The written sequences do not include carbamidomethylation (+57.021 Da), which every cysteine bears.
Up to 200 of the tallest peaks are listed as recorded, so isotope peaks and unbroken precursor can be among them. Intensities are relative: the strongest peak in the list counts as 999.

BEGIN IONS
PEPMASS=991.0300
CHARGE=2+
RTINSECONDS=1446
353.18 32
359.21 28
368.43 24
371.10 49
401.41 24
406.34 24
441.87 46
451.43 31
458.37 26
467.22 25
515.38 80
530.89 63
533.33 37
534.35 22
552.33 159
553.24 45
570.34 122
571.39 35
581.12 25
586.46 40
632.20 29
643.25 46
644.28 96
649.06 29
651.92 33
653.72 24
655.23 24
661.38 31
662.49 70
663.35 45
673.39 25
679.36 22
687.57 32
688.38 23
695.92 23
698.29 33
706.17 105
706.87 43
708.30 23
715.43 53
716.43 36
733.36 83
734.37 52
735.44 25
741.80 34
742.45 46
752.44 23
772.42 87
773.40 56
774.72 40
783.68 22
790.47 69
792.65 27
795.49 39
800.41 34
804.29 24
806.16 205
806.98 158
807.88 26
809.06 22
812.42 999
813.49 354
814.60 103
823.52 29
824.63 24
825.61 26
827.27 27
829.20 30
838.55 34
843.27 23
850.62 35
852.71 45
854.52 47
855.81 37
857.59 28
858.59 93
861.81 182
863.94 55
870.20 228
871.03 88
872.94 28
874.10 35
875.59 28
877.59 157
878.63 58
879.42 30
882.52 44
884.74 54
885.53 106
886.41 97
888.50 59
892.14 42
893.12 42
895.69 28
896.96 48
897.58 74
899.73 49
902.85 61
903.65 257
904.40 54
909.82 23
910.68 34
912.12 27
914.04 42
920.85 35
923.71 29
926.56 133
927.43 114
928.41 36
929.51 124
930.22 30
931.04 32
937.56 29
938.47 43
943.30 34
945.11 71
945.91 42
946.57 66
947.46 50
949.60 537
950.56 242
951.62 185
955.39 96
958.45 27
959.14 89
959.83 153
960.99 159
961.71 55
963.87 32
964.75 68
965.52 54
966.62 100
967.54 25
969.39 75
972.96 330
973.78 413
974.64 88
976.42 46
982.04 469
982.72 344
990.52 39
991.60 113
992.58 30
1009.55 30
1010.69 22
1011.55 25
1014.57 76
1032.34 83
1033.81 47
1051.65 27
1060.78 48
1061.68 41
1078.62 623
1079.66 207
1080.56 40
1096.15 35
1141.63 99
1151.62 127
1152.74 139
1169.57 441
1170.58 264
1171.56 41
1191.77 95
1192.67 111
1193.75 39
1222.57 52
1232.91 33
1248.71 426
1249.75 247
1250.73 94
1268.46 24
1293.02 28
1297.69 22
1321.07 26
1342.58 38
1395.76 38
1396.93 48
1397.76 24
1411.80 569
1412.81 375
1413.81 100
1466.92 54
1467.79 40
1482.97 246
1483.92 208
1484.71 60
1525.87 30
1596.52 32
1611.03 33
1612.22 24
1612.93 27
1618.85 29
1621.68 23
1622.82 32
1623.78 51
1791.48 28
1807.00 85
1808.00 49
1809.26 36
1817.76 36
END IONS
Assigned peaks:
m/z 359.21: y(3)
m/z 458.37: y(4)
m/z 515.38: y(5)
m/z 586.46: y(6)
m/z 812.42: y(8)
m/z 949.60: y(9)
m/z 1078.62: y(10)
m/z 1191.77: y(11)
m/z 1248.71: y(12)
m/z 1411.80: y(13)
m/z 1482.97: y(14)
m/z 806.16: y(15) 2+
m/z 870.20: y(16) 2+
m/z 926.56: y(17) 2+
m/z 570.34: b(5)
m/z 733.36: b(6)
m/z 790.47: b(7)
m/z 903.65: b(8)
m/z 1032.34: b(9)
m/z 1169.57: b(10)
m/z 1395.76: b(12)
m/z 1466.92: b(13)
m/z 1622.82: b(15)
m/z 1807.00: b(17)
m/z 353.18: b(3)-H2O
m/z 552.33: b(5)-H2O
m/z 772.42: b(7)-H2O
m/z 885.53: b(8)-H2O
m/z 1014.57: b(9)-H2O
m/z 1151.62: b(10)-H2O
m/z 1152.74: b(10)-NH3
m/z 875.59: a(8)
m/z 1141.63: a(10)
m/z 982.04: parent-H2O 2+
m/z 571.39: b(5) 13C
m/z 813.49: y(8) 13C
m/z 950.56: y(9) 13C
m/z 1079.66: y(10) 13C
m/z 1170.58: b(10) 13C
m/z 1412.81: y(13) 13C
m/z 1467.79: b(13) 13C
m/z 1483.92: y(14) 13C
m/z 1808.00: b(17) 13C
Top candidate: EIQKAYGIEHPEAGVALR
Probability: 0.99
Molecular formula: C88H141N25O27
Mass error: +1.3 ppm
Cleavages seen: 15 of 17
Order taken from the database: P11-E12, A16-L17

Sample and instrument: Protease used: trypsin. MS2 spectra: CID, acquired on LTQ Orbitrap Elite. Fragment masses are of low resolution, good to about 0.5 m/z.